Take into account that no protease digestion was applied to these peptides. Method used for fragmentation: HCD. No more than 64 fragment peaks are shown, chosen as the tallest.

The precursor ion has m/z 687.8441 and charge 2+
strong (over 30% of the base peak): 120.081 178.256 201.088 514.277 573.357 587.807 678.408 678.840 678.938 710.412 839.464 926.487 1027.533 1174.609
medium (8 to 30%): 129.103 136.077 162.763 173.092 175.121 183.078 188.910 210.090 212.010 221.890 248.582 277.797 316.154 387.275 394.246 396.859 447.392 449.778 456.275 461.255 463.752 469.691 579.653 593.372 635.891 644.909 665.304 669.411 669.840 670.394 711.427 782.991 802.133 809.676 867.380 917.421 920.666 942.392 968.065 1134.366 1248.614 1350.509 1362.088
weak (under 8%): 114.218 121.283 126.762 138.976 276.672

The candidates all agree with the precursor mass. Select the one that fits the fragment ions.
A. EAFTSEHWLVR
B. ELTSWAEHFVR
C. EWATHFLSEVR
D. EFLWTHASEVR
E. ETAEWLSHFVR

The answer is A, EAFTSEHWLVR.

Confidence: 99%
Peak annotations: 120.081 -> imm F | 173.092 -> a2 | 175.121 -> y1 | 183.078 -> b2-H2O | 201.088 -> b2 | 387.275 -> y3 | 463.752 -> y7^2 | 514.277 -> y8^2 | 573.357 -> y4 | 587.807 -> y9^2 | 678.840 -> precursor-H2O^2 | 710.412 -> y5 | 839.464 -> y6 | 926.487 -> y7 | 1027.533 -> y8 | 1174.609 -> y9